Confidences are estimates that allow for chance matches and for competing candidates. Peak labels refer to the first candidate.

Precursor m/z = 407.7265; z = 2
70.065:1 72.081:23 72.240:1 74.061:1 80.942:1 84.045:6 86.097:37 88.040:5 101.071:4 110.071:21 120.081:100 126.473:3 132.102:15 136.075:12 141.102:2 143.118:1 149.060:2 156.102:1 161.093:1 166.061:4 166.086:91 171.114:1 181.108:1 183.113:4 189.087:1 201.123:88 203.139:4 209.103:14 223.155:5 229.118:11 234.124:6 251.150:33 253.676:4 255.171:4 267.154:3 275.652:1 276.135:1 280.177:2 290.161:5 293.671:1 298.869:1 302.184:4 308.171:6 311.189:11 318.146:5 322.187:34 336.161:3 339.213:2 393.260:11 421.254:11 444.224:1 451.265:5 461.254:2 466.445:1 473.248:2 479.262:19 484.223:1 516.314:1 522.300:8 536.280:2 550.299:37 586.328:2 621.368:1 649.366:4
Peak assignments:
m/z 72.08: imm V
m/z 86.10: imm L/I
m/z 88.04: a1
m/z 110.07: imm H
m/z 120.08: imm F
m/z 143.12: int. AV-CO
m/z 166.09: y1
m/z 171.11: int. AV
m/z 181.11: int. HA-CO
m/z 201.12: a2
m/z 209.10: int. HA
m/z 223.16: int. LH-CO
m/z 229.12: b2
m/z 251.15: int. LH
m/z 275.65: b5^2
m/z 293.67: y5^2
m/z 308.17: int. HAV
m/z 322.19: int. LHA
m/z 421.25: int. LHAV
m/z 451.27: a4
m/z 461.25: b4-H2O
m/z 473.25: y4
m/z 479.26: b4
m/z 522.30: a5
m/z 550.30: b5
m/z 586.33: y5
m/z 621.37: a6
m/z 649.37: b6
Peptide: DLLHAVF, fairly high
Formula: C39H59N9O10; Precursor error: -0.1 ppm; Share of listed intensity explained: 81%; Bonds covered: 5 of 6; Taxon: Sordaria macrospora

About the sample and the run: Taxonomy: Sordaria macrospora. Sample conditions: strain: R19027 (wild type); genotype: wild type; genome: PRJNA391581; material: mycelium; time: 7 days; medium: BMM liquid medium; method: trypsin digestion, pH 8. Digestion enzyme: trypsin.